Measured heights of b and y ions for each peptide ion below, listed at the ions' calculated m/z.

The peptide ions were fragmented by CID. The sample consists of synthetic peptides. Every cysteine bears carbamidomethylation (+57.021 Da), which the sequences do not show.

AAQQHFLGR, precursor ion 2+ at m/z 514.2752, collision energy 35
<pre>
143.081[1] (b2)
175.119[5] (y1)
232.140[28] (y2)
271.140[10] (b3)
315.180[7] (y5 2+)
342.167[1] (b6 2+)
345.224[38] (y3)
379.209[2] (y6 2+)
399.199[10] (b4)
443.238[27] (y7 2+)
478.757[48] (y8 2+)
492.293[84] (y4)
536.258[27] (b5)
629.352[100] (y5)
683.326[26] (b6)
757.410[64] (y6)
796.410[30] (b7)
853.432[7] (b8)
885.469[13] (y7)
956.506[1] (y8)
</pre>

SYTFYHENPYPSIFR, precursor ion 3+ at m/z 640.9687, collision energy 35
<pre>
218.139[1] (y3 2+)
251.103[4] (b2)
310.182[11] (y5 2+)
322.187[1] (y2)
352.150[1] (b3)
391.713[1] (y6 2+)
400.174[1] (b6 2+)
435.271[1] (y3)
440.240[9] (y7 2+)
497.261[1] (y8 2+)
499.219[2] (b4)
521.717[3] (b8 2+)
522.303[5] (y4)
561.783[7] (y9 2+)
570.243[19] (b9 2+)
619.356[100] (y5)
651.775[25] (b10 2+)
662.282[1] (b5)
711.844[1] (y11 2+)
743.817[2] (b12 2+)
782.420[2] (y6)
799.341[1] (b6)
800.359[1] (b13 2+)
835.902[41] (y13 2+)
879.472[3] (y7)
917.433[1] (y14 2+)
928.384[1] (b7)
993.515[1] (y8)
1042.427[8] (b8)
1122.558[1] (y9)
1139.479[1] (b9)
1302.543[3] (b10)
</pre>

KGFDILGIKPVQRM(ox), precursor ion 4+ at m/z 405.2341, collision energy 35
<pre>
166.053[1] (y1)
167.100[1] (b3 2+)
186.124[1] (b2)
224.613[1] (b4 2+)
258.815[1] (y6 3+)
275.144[1] (y4 2+)
281.155[2] (b5 2+)
296.509[1] (y7 3+)
315.516[9] (y8 3+)
322.154[1] (y2)
323.671[2] (y5 2+)
324.867[1] (b9 3+)
333.192[1] (b3)
337.697[14] (b6 2+)
353.211[38] (y9 3+)
357.218[1] (b10 3+)
366.208[3] (b7 2+)
387.718[4] (y6 2+)
390.241[1] (b11 3+)
390.906[1] (y10 3+)
422.750[1] (b8 2+)
429.248[1] (y11 3+)
432.927[1] (b12 3+)
444.260[6] (y7 2+)
448.219[9] (b4)
450.213[1] (y3)
472.771[100] (y8 2+)
478.271[1] (y12 3+)
486.797[1] (b9 2+)
497.278[1] (y13 3+)
529.313[20] (y9 2+)
535.324[1] (b10 2+)
549.281[1] (y4)
561.303[48] (b5)
643.368[1] (y11 2+)
646.334[1] (y5)
674.387[2] (b6)
726.938[1] (b13 2+)
731.409[1] (b7)
844.493[1] (b8)
972.588[1] (b9)
</pre>